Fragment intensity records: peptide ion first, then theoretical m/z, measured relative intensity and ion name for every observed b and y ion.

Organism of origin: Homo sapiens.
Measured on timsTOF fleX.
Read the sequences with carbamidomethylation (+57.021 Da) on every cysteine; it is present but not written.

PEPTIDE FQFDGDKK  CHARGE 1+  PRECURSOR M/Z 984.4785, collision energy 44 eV
Mz 447.256 Int 0.712 = y4 | Mz 562.283 Int 0.864 = y5 | Mz 709.352 Int 1.000 = y6 | Mz 710.278 Int 0.966 = b6 |
Mz 838.373 Int 0.661 = b7

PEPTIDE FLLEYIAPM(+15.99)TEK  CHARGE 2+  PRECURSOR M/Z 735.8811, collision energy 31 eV
Mz 261.160 Int 1.000 = b2 | Mz 374.244 Int 0.279 = b3 | Mz 377.203 Int 0.636 = y3 | Mz 503.286 Int 0.675 = b4 |
Mz 524.238 Int 0.409 = y4 | Mz 621.291 Int 0.701 = y5 | Mz 666.350 Int 0.851 = b5 | Mz 692.328 Int 0.766 = y6 |
Mz 779.434 Int 0.474 = b6 | Mz 805.412 Int 0.331 = y7 | Mz 850.471 Int 0.065 = b7 | Mz 968.476 Int 0.377 = y8 |
Mz 1097.518 Int 0.351 = y9 | Mz 1195.607 Int 0.273 = b10 | Mz 1210.602 Int 0.416 = y10

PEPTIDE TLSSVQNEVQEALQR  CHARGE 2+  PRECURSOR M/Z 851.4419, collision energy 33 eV
Mz 302.171 Int 0.587 = b3 | Mz 303.178 Int 0.363 = y2 | Mz 416.262 Int 0.425 = y3 | Mz 487.299 Int 0.500 = y4 |
Mz 488.271 Int 0.213 = b5 | Mz 616.330 Int 0.719 = b6 | Mz 616.341 Int 0.581 = y5 | Mz 730.373 Int 0.469 = b7 |
Mz 744.400 Int 0.481 = y6 | Mz 843.468 Int 0.219 = y7 | Mz 859.416 Int 0.175 = b8 | Mz 958.484 Int 0.188 = b9 |
Mz 972.511 Int 0.262 = y8 | Mz 1086.543 Int 0.462 = b10 | Mz 1086.554 Int 0.569 = y9 | Mz 1214.612 Int 0.494 = y10 |
Mz 1215.585 Int 1.000 = b11 | Mz 1313.681 Int 0.350 = y11 | Mz 1400.713 Int 0.356 = y12 | Mz 1487.745 Int 0.244 = y13

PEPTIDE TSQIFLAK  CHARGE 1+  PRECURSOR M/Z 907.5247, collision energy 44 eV
Mz 430.230 Int 0.759 = b4 | Mz 478.302 Int 0.595 = y4 | Mz 577.298 Int 0.759 = b5 | Mz 690.382 Int 1.000 = b6 |
Mz 719.445 Int 0.329 = y6 | Mz 761.419 Int 0.266 = b7 | Mz 806.477 Int 0.418 = y7

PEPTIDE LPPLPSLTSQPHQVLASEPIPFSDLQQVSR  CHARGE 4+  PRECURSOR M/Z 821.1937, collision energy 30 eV
Mz 361.219 Int 0.500 = y3 | Mz 489.278 Int 0.685 = y4 | Mz 588.804 Int 0.783 = y10(2+) | Mz 730.421 Int 0.750 = y6 |
Mz 758.394 Int 0.457 = y13(2+) | Mz 948.515 Int 0.772 = b18(2+) | Mz 997.041 Int 0.685 = b19(2+) | Mz 1034.588 Int 1.000 = b10 |
Mz 1053.583 Int 0.924 = b20(2+)

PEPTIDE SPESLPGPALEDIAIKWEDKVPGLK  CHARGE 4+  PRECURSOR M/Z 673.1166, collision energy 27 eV
Mz 401.167 Int 0.975 = b4 | Mz 514.251 Int 0.468 = b5 | Mz 668.325 Int 1.000 = b7 | Mz 692.403 Int 0.912 = y12(2+) |
Mz 748.945 Int 0.696 = y13(2+) | Mz 836.415 Int 0.772 = b9 | Mz 870.980 Int 0.646 = y15(2+) | Mz 885.504 Int 0.316 = y8 |
Mz 949.499 Int 0.620 = b10 | Mz 963.041 Int 0.570 = y17(2+) | Mz 1088.604 Int 0.620 = y20(2+)

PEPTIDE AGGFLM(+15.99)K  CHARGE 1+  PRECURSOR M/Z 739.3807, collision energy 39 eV
Mz 294.148 Int 0.722 = y2 | Mz 333.156 Int 0.944 = b4 | Mz 407.232 Int 1.000 = y3 | Mz 446.240 Int 0.378 = b5 |
Mz 593.275 Int 0.811 = b6 | Mz 611.322 Int 0.456 = y5 | Mz 668.344 Int 0.667 = y6

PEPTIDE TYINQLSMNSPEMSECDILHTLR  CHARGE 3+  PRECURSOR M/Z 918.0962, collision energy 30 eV
Mz 378.202 Int 0.905 = b3 | Mz 620.304 Int 1.000 = b5 | Mz 622.309 Int 0.159 = y10(2+) | Mz 733.388 Int 0.302 = b6 |
Mz 820.420 Int 0.825 = b7 | Mz 1010.450 Int 0.635 = y17(2+) | Mz 1066.992 Int 0.920 = y18(2+) | Mz 1188.043 Int 1.000 = y20(2+)

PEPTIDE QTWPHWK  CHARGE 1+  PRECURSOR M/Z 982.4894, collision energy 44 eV
Mz 470.251 Int 0.878 = y3 | Mz 513.246 Int 0.919 = b4 | Mz 567.304 Int 1.000 = y4 | Mz 650.305 Int 0.838 = b5 |
Mz 836.384 Int 0.662 = b6

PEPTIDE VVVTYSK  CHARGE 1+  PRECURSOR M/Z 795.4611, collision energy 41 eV
Mz 234.145 Int 1.000 = y2 | Mz 397.208 Int 0.552 = y3 | Mz 498.256 Int 0.471 = y4 | Mz 562.324 Int 0.494 = b5 |
Mz 597.324 Int 0.632 = y5